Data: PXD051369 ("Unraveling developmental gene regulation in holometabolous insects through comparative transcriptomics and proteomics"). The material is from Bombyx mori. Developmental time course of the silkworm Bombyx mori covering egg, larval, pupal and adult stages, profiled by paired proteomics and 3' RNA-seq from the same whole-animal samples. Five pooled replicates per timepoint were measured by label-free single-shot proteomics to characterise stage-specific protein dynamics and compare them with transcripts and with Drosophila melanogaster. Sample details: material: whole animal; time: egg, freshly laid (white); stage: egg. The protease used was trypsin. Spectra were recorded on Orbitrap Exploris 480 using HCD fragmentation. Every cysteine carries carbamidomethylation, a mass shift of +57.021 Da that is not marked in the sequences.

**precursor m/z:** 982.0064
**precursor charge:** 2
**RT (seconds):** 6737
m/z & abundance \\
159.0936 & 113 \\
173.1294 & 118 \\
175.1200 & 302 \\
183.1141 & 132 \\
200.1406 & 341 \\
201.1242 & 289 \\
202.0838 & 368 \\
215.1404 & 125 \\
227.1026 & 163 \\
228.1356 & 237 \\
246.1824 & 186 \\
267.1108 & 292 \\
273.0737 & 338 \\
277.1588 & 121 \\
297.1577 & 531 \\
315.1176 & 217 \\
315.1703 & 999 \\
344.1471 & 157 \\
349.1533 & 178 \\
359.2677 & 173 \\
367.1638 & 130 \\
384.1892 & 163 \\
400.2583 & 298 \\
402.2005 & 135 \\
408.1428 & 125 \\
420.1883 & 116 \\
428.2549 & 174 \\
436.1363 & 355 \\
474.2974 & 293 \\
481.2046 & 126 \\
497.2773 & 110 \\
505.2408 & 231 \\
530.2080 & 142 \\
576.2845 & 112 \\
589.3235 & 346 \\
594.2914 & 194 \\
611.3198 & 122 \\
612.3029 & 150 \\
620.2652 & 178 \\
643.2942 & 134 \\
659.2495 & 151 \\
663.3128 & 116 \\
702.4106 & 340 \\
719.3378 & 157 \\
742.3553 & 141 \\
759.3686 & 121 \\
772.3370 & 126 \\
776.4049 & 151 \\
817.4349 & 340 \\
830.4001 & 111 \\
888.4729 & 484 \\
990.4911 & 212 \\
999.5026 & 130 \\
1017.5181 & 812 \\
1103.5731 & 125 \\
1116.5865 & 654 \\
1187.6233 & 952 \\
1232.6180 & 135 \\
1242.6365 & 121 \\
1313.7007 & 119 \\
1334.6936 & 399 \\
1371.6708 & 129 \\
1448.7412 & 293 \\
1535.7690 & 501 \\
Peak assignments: 246.1824: y(2)+ +VK; 359.2677: y(3)+ +L; 474.2974: y(4)+ +D; 589.3235: y(5)+ +D; 702.4106: y(6)+ +I; 817.4349: y(7)+ +D; 888.4729: y(8)+ +A; 1017.5181: y(9)+ +E; 1116.5865: y(10)+ +V; 1187.6233: y(11)+ +A; 1334.6936: y(12)+ +F; 1448.7412: y(13)+ +N; 1535.7690: y(14)+ +S; 201.1242: b(2)+ +IS; 315.1703: b(3)+ +N; 428.2549: b(4)+ +L; 776.4049: b(7)+ +SNF; 999.5026: y(9)-H2O+; 183.1141: b(2)-H2O+; 297.1577: b(3)-H2O+; 497.2773: b(5)-H2O+; 611.3198: b(6)-H2O+; 612.3029: b(6)-NH3+; 759.3686: b(7)-NH3+; 173.1294: a(2)+; 400.2583: a(4)+; 200.1406: NL-CO internal; 202.0838: SN internal; 228.1356: NL internal; 344.1471: DID internal; 349.1533: SNF internal; 402.2005: SNLS internal; 420.1883: SNFA internal
Possible sequences: {"ISNLSNFAVEADIDDLVK": "firm, 99%"}
Modifications: none
Chemical formula: C86H139N21O31
Theoretical neutral mass: 1961.9946 Da
Error: +1.9 ppm
Bonds covered: 15 of 17
Protein's organism: Bombyx mori
Precursor neutral mass: 1961.998 Da
Residues whose order the peaks leave open: I1-S2, V17-K18